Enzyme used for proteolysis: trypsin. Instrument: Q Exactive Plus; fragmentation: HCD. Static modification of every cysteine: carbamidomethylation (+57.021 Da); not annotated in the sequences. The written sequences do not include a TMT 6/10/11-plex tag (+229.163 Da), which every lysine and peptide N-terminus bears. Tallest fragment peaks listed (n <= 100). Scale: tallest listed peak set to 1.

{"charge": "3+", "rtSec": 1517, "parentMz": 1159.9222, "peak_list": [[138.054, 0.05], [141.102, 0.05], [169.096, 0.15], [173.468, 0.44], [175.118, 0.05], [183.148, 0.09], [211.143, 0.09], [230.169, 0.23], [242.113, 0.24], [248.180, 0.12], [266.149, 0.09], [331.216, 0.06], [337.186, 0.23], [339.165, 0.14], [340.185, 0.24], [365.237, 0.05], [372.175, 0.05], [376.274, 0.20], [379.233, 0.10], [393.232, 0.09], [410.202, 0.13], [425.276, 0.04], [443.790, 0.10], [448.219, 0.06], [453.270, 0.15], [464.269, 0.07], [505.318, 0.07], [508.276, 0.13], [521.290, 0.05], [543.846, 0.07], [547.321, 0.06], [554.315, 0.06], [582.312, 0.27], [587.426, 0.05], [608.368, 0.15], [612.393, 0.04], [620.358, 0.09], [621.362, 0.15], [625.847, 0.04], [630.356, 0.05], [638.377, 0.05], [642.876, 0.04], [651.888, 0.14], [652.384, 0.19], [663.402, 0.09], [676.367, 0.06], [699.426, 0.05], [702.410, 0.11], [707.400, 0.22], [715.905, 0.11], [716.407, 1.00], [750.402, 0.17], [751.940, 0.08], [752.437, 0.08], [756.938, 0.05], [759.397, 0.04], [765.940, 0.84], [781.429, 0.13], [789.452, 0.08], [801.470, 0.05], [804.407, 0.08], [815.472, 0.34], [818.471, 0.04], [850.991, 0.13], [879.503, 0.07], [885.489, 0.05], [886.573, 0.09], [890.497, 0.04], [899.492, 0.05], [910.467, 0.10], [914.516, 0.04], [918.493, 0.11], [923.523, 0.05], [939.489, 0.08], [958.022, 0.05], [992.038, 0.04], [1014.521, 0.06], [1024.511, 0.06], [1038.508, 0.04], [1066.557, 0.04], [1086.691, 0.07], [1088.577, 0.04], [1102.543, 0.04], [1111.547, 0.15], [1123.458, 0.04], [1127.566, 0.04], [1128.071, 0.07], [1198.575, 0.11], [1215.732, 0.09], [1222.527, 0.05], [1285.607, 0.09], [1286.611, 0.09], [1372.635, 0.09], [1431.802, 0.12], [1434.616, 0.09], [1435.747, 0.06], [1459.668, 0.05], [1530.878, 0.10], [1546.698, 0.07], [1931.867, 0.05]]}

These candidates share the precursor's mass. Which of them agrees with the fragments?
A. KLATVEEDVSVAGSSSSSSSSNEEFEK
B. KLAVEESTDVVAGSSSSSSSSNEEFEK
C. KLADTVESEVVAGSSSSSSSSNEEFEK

Answer: C

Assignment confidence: 0.99
Annotated peaks:
cleaved tag	230.169
y1	376.274
b4^2	443.790
y2	505.318
b6^2	543.846
b1	587.426
b7^2	608.368
b8-H2O^2	642.876
b8^2	651.888
y3	652.384
b9-H2O^2	707.400
b9^2	716.407
b10-H2O^2	756.938
b10^2	765.940
y4	781.429
b11^2	815.472
b12^2	850.991
b13^2	879.503
b4	886.573
y5	910.467
b14-NH3^2	914.516
b15-NH3^2	958.022
y6	1024.511
b6	1086.691
b18-NH3^2	1088.577
y7	1111.547
y8	1198.575
b7	1215.732
y9	1285.607
y9 M+1	1286.611
y10	1372.635
b9	1431.802
y11	1459.668
b10	1530.878
y12	1546.698